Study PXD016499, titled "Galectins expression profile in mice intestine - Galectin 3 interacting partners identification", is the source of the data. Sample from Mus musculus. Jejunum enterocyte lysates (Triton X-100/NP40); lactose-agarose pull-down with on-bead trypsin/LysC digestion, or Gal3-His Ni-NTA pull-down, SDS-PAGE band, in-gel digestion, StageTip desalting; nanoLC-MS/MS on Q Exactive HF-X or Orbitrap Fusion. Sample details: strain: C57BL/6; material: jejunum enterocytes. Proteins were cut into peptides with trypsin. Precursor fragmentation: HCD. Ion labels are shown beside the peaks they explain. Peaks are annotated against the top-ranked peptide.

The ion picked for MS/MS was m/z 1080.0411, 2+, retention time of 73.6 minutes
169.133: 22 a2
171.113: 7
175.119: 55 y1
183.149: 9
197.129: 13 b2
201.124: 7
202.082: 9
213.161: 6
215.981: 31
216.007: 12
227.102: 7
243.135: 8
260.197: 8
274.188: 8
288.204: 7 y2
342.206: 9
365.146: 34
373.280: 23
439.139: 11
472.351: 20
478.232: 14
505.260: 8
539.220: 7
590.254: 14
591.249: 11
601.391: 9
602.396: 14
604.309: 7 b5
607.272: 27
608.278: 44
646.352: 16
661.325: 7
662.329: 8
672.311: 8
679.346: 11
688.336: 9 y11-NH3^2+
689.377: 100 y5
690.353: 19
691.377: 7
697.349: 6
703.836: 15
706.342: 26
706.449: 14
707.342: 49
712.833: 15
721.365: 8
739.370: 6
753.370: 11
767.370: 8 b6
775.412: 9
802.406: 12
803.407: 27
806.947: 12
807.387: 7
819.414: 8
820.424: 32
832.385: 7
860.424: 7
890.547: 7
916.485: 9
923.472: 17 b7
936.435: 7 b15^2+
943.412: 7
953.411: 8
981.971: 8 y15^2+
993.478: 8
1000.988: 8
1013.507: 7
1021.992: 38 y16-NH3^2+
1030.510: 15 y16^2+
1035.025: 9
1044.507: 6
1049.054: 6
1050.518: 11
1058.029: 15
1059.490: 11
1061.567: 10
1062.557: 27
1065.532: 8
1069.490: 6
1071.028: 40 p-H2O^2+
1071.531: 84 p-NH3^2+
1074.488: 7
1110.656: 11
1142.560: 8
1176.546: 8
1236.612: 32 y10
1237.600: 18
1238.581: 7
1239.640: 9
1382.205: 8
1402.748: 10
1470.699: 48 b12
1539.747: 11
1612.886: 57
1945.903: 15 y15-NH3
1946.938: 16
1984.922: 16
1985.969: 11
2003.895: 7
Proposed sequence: VPPFYYRPTFSDC(cam)QLLR
ID confidence: 0.99
Competing matches: none close
Explained intensity: 33%
Bonds covered: 8 of 16
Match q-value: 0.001
Taxon: Mus musculus
Precursor neutral mass: 2158.068 Da
Order taken from the database: P3-Y5, P8-D12, C13-L15